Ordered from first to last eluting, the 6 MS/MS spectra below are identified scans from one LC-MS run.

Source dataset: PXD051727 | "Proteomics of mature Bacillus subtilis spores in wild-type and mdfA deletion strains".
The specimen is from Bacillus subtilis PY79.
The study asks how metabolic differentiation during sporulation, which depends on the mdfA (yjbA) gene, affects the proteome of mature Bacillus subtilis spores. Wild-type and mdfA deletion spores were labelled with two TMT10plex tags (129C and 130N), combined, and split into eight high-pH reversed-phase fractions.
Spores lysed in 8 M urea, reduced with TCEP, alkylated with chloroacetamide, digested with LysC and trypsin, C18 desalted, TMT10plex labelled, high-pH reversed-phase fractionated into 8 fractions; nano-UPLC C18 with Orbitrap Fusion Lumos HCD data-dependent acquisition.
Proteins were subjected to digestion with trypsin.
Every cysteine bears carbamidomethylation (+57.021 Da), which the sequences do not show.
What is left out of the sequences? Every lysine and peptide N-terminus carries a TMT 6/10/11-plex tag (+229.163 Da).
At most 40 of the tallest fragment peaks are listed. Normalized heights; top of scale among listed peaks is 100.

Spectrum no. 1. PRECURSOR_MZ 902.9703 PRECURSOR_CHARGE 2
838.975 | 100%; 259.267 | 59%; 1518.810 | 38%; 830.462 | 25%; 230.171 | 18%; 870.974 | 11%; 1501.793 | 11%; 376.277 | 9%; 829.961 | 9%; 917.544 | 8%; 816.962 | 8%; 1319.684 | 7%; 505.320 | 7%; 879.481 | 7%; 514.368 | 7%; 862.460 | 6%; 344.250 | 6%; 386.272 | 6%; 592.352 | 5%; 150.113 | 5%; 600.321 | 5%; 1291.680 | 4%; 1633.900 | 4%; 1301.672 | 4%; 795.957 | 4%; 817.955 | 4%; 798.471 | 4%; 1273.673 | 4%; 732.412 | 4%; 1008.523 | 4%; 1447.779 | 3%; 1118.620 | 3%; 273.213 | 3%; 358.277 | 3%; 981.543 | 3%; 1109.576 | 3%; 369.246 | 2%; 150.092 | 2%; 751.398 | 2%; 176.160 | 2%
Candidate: RM[Oxidation]VTEFGM[Oxidation]SEK - 0.90
Theoretical neutral mass: 1803.9265 Da
Mass error: -0.2 ppm
Matched intensity: 20%
Organism: Bacillus subtilis
Peak labels: 230.17 is intact tag, 870.97 is prec-CH4SO^2+, 376.28 is y1, 505.32 is y2, 879.48 is y6-CH4SO, 862.46 is b5, 386.27 is b1, 592.35 is y3, 798.47 is b5-CH4SO, 732.41 is y5-CH4SO, 1008.52 is y7-CH4SO, 358.28 is a1, 1109.58 is y8-CH4SO

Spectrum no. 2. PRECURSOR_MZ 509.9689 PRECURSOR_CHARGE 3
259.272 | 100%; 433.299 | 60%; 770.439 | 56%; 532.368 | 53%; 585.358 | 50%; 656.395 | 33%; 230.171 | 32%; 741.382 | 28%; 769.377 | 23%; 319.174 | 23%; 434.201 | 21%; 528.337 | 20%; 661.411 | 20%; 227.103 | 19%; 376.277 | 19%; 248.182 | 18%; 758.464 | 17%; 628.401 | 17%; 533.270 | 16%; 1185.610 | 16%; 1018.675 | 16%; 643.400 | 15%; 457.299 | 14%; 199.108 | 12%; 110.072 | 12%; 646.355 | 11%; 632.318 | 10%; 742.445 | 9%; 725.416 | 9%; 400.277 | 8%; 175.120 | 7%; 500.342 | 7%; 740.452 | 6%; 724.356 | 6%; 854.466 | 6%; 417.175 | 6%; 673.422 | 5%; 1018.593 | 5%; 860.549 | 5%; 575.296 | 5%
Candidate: GLGAGANPEVGK - 0.99
Theoretical neutral mass: 1526.8822 Da
Mass error: +1.7 ppm
Matched intensity: 57%
Organism: Bacillus subtilis
Peak labels: 433.30 is y2, 770.44 is b7, 532.37 is y3, 585.36 is b5, 656.40 is b6, 230.17 is intact tag, 528.34 is b4, 661.41 is y4, 227.10 is internal PE, 376.28 is y1, 758.46 is y5, 628.40 is a6, 643.40 is y4-H2O, 457.30 is b3, 199.11 is internal PE-CO, 742.45 is a7, 400.28 is b2, 500.34 is a4, 740.45 is y5-H2O

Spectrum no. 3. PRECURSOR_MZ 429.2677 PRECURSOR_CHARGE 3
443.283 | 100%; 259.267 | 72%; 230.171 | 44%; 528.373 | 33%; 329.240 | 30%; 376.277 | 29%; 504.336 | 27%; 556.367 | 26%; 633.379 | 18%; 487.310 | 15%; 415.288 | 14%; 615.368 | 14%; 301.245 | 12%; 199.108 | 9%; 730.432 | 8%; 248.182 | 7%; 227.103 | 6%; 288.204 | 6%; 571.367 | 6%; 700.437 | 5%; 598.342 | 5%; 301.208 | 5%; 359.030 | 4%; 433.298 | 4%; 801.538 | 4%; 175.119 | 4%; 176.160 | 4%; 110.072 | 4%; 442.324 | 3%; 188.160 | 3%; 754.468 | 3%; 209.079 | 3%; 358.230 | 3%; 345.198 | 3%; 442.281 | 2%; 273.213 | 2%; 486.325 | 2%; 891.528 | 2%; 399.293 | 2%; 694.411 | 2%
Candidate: VNIPEQK - 0.99
Theoretical neutral mass: 1284.7807 Da
Mass error: +0.4 ppm
Matched intensity: 71%
Organism: Bacillus subtilis
Peak labels: 443.28 is b2, 230.17 is intact tag, 528.37 is a3, 329.24 is b1, 376.28 is y1, 504.34 is y2, 556.37 is b3, 633.38 is y3, 487.31 is y2-NH3, 415.29 is a2, 615.37 is y3-H2O, 301.25 is a1, 199.11 is internal PE-CO, 730.43 is y4, 227.10 is internal PE, 486.33 is y2-H2O

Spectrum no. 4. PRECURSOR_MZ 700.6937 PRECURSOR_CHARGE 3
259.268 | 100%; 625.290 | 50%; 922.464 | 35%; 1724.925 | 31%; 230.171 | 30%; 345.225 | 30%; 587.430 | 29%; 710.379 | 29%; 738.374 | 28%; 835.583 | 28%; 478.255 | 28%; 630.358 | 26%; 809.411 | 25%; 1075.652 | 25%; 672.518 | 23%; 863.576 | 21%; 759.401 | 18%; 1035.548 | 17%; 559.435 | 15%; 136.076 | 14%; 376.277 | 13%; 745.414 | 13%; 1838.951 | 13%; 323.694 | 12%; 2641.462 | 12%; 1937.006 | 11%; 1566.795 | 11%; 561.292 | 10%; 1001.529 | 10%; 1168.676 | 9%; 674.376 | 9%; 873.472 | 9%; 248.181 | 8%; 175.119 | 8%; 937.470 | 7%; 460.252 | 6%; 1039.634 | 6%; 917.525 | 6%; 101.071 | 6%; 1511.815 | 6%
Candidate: TM[Oxidation]M[Oxidation]IAQQLYEGIDLGR - 0.99
Theoretical neutral mass: 2099.0594 Da
Mass error: -0.1 ppm
Matched intensity: 52%
Organism: Bacillus subtilis
Peak labels: 625.29 is b3, 922.46 is y8, 230.17 is intact tag, 345.23 is y3, 710.38 is a4, 738.37 is b4, 478.26 is b2, 630.36 is y6, 809.41 is b5, 759.40 is y7, 1035.55 is y9, 136.08 is immonium Y, 745.41 is b5-CH4SO, 561.29 is b3-CH4SO, 1001.53 is b7-CH4SO, 674.38 is b4-CH4SO, 873.47 is b6-CH4SO, 175.12 is y1, 937.47 is b6, 460.25 is y4, 101.07 is immonium Q

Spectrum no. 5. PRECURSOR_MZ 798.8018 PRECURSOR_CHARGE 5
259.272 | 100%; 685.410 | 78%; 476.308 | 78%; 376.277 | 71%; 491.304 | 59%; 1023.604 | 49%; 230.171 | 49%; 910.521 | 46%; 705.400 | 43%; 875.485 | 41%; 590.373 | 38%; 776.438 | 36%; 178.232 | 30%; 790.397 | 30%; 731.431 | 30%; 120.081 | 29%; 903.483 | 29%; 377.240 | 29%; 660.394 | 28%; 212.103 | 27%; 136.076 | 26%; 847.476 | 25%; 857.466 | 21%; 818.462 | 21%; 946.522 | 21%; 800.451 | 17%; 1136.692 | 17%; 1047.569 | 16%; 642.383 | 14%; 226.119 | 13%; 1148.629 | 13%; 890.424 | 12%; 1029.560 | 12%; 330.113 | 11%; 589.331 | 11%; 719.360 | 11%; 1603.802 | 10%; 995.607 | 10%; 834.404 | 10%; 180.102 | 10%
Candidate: FVPSASGATFDTPNPATGETLM[Oxidation]TLYEAQAADVDK - 0.90
Theoretical neutral mass: 3988.9658 Da
Mass error: +1.7 ppm
Matched intensity: 61%
Organism: Bacillus subtilis
Peak labels: 476.31 is b2, 376.28 is y1, 491.30 is y2, 230.17 is intact tag, 705.40 is y4, 875.49 is b7, 590.37 is y3, 776.44 is y5, 731.43 is b5, 120.08 is immonium F, 377.24 is b1, 660.39 is b4, 212.10 is internal PN, 136.08 is immonium Y, 847.48 is y6, 857.47 is b7-H2O, 818.46 is b6, 946.52 is b8, 800.45 is b6-H2O, 1047.57 is b9, 642.38 is b4-H2O, 1029.56 is b9-H2O, 1603.80 is b14-H2O

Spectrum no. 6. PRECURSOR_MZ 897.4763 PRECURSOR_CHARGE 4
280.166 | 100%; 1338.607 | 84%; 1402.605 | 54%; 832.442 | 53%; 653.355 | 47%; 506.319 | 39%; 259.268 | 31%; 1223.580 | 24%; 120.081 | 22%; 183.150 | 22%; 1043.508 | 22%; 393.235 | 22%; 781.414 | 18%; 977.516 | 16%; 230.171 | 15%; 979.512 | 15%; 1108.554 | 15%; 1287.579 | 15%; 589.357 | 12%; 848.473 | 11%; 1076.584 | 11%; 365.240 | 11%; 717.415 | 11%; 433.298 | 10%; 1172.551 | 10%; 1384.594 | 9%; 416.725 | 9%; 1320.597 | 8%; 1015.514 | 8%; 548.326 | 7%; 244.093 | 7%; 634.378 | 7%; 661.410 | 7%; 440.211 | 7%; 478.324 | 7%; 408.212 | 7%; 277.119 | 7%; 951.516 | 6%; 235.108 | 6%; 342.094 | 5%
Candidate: GLAYVDEVPVNWCPALGTVLANEEVIDGK - 0.90
Theoretical neutral mass: 3585.8795 Da
Mass error: -0.9 ppm
Matched intensity: 11%
Organism: Bacillus subtilis
Peak labels: 977.52 is b7, 230.17 is intact tag, 848.47 is b6, 1076.58 is b8, 433.30 is y2, 548.33 is y3, 634.38 is b4, 661.41 is y4